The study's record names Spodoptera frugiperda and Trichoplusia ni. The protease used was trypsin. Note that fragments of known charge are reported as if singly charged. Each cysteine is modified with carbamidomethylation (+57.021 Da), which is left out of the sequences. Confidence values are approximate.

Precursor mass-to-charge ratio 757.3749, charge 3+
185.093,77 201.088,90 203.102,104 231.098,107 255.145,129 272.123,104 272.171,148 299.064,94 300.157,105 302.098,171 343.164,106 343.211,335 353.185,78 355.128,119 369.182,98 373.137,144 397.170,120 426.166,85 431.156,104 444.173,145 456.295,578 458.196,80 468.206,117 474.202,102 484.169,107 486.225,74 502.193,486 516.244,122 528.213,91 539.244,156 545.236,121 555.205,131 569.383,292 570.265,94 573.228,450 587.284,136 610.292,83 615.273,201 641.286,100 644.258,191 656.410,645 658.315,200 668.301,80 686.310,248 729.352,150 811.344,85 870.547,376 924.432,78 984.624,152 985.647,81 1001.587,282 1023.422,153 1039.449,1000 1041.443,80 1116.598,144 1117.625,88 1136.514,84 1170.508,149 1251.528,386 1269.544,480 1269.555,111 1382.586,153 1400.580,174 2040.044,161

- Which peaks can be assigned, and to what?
  y2 +PR 272.171, y3 +A 343.211, y4 +L 456.295, y5 +L 569.383, y6 +S 656.410, y8 +IT 870.547, y9 +M 1001.587, y10 +D 1116.598, y18 2040.044, b2 +ET 231.098, b9 1041.443, b11 +LD 1269.544, b12 +M 1400.580, y2-NH3 255.145, b9-H2O 1023.422, b10-H2O 1136.514, b11-H2O 1251.528, b12-H2O 1382.586, a2 203.102, a3 300.157, internal NLD 343.164, internal NLDM 474.202

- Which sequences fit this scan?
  {"ETPGEHFENLDMITSLLAPR": "high, 99%"}

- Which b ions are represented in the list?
  b2, b9, b11 and b12.

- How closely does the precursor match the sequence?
  From the calculated m/z, 757.3756, an error of -0.9 ppm follows.

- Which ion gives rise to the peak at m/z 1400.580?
  The peak at m/z 1400.580 is the ion b12, which here means the first 12 residues (ETPGEHFENLDM), charge 1+.

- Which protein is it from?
  Protein SHQ1 homolog (LOC113495037, A0A7E5VMJ3, Trichoplusia ni), residues 79 to 98.